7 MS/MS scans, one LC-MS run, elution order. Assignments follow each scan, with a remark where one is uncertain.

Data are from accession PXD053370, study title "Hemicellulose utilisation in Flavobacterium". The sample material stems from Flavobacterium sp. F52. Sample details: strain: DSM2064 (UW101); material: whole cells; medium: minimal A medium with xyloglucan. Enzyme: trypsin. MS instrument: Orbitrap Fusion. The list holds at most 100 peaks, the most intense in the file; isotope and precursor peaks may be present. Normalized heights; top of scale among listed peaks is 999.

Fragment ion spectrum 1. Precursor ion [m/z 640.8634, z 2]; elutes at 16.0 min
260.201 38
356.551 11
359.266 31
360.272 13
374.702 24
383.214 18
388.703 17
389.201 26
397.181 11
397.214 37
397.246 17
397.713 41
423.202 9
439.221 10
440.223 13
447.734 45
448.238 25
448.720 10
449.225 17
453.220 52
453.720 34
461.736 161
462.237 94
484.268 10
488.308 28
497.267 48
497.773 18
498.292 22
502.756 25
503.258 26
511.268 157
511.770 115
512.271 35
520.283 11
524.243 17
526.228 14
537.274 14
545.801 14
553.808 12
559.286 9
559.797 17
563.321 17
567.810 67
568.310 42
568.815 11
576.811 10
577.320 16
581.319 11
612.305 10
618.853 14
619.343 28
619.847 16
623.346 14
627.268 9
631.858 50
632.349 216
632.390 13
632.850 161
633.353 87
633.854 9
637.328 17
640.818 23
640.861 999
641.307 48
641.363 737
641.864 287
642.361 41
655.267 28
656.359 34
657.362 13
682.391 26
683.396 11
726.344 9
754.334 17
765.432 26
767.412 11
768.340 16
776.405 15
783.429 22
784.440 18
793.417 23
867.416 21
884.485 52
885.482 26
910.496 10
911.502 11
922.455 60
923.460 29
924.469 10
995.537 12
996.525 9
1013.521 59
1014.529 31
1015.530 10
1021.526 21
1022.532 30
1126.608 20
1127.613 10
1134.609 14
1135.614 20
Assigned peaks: none
Likeliest peptide: not identified

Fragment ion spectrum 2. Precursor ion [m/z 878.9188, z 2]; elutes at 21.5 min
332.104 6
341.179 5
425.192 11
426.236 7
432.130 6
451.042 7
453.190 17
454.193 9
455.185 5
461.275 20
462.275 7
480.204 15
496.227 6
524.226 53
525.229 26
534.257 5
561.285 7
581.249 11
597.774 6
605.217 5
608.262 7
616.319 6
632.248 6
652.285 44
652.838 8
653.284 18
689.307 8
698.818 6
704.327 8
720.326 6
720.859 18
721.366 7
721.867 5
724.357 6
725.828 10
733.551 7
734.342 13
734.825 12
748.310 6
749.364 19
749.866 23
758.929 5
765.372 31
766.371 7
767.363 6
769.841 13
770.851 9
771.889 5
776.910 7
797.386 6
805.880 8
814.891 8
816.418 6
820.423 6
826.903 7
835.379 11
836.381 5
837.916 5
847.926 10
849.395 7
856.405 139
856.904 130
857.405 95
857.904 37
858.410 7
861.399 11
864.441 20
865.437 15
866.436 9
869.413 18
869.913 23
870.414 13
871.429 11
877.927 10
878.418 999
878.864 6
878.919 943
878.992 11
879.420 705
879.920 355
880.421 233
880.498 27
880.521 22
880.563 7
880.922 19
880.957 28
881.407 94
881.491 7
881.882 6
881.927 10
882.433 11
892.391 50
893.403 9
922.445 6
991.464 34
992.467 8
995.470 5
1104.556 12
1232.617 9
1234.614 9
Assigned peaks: none
Likeliest peptide: no peptide assigned

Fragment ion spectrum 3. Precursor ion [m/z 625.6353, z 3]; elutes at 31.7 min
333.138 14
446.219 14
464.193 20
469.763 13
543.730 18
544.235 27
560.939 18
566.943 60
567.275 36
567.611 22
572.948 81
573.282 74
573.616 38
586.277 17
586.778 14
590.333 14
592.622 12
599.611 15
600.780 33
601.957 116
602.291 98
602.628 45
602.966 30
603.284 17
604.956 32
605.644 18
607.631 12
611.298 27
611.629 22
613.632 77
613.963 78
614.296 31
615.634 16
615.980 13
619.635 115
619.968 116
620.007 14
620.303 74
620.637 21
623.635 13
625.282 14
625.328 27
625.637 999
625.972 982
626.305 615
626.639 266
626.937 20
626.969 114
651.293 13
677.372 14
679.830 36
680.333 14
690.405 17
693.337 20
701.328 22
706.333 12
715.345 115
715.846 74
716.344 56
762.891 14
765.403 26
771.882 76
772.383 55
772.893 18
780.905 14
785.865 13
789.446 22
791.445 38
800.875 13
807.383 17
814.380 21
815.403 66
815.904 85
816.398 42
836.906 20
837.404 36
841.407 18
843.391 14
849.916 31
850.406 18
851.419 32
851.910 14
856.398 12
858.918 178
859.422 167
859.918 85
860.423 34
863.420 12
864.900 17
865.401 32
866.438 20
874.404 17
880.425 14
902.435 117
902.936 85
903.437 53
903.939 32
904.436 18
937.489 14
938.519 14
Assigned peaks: none
Likeliest peptide: none found

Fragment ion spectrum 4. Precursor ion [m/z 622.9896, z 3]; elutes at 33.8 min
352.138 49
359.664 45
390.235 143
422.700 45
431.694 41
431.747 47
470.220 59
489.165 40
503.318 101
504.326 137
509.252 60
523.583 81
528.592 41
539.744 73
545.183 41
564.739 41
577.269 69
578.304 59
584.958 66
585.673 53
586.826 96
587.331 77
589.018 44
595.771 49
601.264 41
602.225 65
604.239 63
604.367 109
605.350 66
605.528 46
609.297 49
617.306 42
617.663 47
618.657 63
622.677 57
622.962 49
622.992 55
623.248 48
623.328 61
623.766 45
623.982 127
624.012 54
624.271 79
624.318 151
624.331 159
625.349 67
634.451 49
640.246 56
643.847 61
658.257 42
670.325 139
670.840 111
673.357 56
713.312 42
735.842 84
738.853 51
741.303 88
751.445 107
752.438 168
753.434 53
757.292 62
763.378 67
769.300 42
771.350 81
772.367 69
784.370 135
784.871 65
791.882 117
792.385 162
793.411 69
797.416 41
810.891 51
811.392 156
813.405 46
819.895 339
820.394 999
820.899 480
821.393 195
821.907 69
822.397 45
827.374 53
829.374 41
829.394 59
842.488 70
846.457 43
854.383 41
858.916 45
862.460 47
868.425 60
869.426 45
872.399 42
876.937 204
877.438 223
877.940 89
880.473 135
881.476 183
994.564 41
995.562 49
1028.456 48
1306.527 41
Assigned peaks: none
Likeliest peptide: none found
Seems to contain ions of: LIGGGEEDTIEFTIDKK [z=3] - y3 390.24, y4 503.32, y5 604.37, b8 771.35, b9 872.40, y7 880.47

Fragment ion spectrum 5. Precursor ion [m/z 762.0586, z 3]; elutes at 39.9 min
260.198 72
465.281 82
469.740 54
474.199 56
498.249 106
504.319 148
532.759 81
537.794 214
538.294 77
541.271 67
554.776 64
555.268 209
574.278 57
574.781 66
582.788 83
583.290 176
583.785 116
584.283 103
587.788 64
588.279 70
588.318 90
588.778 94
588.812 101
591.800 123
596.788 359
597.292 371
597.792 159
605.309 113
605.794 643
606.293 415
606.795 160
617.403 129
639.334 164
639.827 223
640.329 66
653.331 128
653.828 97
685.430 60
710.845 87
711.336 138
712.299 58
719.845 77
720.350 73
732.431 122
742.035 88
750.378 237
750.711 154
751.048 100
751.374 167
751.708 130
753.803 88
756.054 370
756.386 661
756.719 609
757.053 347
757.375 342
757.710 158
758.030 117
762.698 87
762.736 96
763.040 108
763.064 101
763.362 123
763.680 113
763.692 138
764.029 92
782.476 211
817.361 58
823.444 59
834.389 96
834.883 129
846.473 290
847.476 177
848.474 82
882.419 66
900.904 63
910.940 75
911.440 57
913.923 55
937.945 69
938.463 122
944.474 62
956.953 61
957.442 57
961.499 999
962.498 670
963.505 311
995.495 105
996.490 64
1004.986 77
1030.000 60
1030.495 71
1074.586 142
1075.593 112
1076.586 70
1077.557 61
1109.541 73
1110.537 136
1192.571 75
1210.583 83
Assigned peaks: none
Likeliest peptide: not identified
Seems to contain ions of: IITHPNFNGNTLDNDIMLIK [z=3] - y2 260.20, b4 465.28, y4 504.32, y5 617.40, y6 732.43, b7 823.44, y7 846.47, y8 961.50, y9 1074.59

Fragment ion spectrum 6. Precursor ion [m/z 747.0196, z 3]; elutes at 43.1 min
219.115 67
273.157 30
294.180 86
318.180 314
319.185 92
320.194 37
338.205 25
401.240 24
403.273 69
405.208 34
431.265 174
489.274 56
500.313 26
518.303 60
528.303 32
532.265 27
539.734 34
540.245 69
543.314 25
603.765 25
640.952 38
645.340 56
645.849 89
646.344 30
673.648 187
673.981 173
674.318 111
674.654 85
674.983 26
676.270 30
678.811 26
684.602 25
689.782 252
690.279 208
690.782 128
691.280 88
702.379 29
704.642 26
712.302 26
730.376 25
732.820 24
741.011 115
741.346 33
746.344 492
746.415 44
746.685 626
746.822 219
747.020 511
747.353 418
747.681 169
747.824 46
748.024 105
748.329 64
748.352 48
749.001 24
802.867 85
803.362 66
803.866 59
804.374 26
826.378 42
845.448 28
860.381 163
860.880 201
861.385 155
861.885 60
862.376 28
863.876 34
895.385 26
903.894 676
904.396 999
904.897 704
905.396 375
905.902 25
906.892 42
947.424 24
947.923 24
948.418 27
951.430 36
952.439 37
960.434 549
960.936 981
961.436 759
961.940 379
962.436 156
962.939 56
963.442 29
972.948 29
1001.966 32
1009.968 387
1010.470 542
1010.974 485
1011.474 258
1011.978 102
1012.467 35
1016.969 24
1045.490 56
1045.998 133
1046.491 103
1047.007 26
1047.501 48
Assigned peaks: none
Likeliest peptide: unidentified

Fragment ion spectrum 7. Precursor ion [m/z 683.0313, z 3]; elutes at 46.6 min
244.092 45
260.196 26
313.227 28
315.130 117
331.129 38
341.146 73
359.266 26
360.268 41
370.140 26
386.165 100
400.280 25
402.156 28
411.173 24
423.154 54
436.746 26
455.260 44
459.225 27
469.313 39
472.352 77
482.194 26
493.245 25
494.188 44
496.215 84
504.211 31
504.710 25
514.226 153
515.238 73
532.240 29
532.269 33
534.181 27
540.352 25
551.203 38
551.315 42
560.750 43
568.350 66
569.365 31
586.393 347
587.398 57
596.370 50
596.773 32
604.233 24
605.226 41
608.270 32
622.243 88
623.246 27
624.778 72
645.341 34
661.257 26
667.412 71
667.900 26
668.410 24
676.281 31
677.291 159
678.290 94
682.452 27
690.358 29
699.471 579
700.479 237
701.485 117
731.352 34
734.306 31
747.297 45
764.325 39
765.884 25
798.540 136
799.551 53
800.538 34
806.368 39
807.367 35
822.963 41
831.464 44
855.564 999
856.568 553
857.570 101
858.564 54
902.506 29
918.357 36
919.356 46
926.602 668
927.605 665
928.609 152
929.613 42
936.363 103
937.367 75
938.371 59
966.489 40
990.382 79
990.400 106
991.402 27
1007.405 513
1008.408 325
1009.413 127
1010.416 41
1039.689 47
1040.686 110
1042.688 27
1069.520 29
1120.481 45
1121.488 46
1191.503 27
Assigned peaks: none
Likeliest peptide: unidentified
Seems to contain ions of: DGAAAQYGSDAIAGVINIVLK [z=3] - b3 244.09, y2 260.20, b4 315.13, y3 359.27, b5 386.17, y4 472.35, b6 514.23, y5 586.39, b7 677.29, y6 699.47, b8 734.31, y7 798.54, y8 855.56, y9 926.60, b10 936.36, b11 1007.41, y10 1039.69